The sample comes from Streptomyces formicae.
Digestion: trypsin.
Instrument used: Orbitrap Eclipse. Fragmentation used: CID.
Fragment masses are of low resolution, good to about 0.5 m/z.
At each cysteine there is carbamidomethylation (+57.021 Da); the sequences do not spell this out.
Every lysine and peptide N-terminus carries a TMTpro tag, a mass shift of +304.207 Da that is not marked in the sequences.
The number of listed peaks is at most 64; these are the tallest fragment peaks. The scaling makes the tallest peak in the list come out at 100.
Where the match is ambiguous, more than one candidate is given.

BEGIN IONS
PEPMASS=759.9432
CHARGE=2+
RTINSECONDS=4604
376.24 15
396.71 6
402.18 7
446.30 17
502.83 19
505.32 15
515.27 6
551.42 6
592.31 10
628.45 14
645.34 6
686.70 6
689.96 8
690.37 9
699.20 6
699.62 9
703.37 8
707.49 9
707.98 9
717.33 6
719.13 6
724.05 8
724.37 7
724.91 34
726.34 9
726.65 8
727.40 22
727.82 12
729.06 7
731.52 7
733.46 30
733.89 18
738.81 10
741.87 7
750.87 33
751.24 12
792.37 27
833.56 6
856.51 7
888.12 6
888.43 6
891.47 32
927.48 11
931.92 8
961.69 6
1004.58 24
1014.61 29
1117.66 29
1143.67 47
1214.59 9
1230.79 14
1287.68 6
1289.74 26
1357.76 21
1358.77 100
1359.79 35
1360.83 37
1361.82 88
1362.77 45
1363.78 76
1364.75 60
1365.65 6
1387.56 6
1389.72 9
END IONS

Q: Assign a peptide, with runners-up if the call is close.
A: AESAEVLLIGGR (99%)

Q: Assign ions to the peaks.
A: 402.18 y4+, 515.27 y5+, 628.45 y6+, 727.40 y7+, 856.51 y8+, 927.48 y9+, 1014.61 y10+, 1143.67 y11+, 376.24 b1+, 505.32 b2+, 592.31 b3+, 792.37 b5+, 891.47 b6+, 1004.58 b7+, 1117.66 b8+, 1230.79 b9+, 1287.68 b10+, 645.34 b4-H2O+, 750.87 precursor-H2O++

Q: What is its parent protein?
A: Uncharacterized protein (KY5_6839c, A0A291QK02), residues 6 to 17.